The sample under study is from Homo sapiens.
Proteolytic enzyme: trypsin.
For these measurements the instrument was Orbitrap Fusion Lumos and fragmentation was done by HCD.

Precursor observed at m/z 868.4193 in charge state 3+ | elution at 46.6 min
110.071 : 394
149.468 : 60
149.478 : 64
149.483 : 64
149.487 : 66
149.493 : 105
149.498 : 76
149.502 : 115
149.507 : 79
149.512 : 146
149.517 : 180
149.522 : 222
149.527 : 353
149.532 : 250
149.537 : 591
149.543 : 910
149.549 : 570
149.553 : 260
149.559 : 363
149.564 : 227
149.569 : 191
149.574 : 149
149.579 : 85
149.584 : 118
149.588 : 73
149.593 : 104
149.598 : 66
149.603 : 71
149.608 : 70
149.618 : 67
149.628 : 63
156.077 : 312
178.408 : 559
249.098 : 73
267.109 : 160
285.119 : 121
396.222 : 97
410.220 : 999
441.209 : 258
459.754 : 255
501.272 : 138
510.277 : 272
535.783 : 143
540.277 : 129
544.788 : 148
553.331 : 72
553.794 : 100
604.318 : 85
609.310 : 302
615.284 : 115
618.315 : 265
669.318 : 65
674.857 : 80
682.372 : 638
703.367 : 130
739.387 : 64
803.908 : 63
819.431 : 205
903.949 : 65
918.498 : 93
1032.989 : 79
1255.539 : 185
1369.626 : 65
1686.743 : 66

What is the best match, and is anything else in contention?
(tmtpro)-TFEHVTSEIGAEEAEEVGVEH
Certainty: confident, 99%

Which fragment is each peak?
410.220 -> b4++ | 682.372 -> b3+ | 110.071 -> imm(H) | 156.077 -> y1+ | 609.310 -> b8-H2O++ | 510.277 -> b6++ | 618.315 -> b8++ | 441.209 -> y4+ | 459.754 -> b5++ | 819.431 -> b4+ | 1255.539 -> y12+ | 267.109 -> y2-H2O+ | 544.788 -> b7-H2O++ | 501.272 -> b6-H2O++ | 703.367 -> b10++ | 540.277 -> y5+ | 285.119 -> y2+ | 553.794 -> b7++ | 918.498 -> b5+ | 674.857 -> b9++ | 553.331 -> b2+ | 669.318 -> y6+

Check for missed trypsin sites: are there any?
Zero.